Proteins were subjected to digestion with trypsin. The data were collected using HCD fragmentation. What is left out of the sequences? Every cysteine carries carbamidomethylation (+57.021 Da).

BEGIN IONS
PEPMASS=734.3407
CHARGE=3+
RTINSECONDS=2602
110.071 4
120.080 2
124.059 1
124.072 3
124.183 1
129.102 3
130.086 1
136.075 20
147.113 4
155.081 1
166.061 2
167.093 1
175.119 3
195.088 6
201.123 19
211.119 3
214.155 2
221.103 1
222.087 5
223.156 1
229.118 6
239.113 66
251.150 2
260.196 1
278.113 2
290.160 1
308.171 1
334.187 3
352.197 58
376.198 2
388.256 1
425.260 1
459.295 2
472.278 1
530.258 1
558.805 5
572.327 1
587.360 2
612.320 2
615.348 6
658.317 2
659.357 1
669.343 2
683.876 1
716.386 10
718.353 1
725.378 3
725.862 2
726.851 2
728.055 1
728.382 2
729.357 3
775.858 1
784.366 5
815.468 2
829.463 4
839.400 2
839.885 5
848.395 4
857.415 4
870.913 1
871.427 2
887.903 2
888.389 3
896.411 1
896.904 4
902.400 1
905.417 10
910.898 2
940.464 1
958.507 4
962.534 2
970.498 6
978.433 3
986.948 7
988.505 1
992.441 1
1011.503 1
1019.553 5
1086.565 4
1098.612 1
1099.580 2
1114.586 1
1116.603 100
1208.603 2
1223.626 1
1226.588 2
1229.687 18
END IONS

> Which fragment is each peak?
175.119 (y1 +R); 425.260 (y3 +HI); 572.327 (y4 +F); 659.357 (y5 +S); 716.386 (y6 +G); 829.463 (y7 +L); 958.507 (y8 +E); 1086.565 (y9 +Q); 1223.626 (y10 +H); 612.320 (y10^2+); 669.343 (y11^2+ +N); 726.851 (y12^2+ +D); 784.366 (y13^2+ +D); 848.395 (y14^2+ +Q); 905.417 (y15^2+ +N); 986.948 (y16^2+ +Y); 229.118 (b2 +DL); 775.858 (y13-17^2+); 839.400 (y14-18^2+); 839.885 (y14-17^2+); 896.411 (y15-18^2+); 896.904 (y15-17^2+); 978.433 (y16-17^2+); 201.123 (a2); 110.071 (imm(H)); 120.080 (imm(F)); 136.075 (imm(Y))

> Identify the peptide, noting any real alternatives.
DLYNQDDNHQELGSFHIR (0.99)
Probably mixed in: THLPGFVEQAGALK, charge 2, m/z 734.40; its peaks: 147.113 (y1); 239.113 (b2); 260.196 (y2); 352.197 (b3); 388.256 (y4); 459.295 (y5); 962.534 (y9); 1019.553 (y10); 1116.603 (y11); 1208.603 (b12); 1229.687 (y12)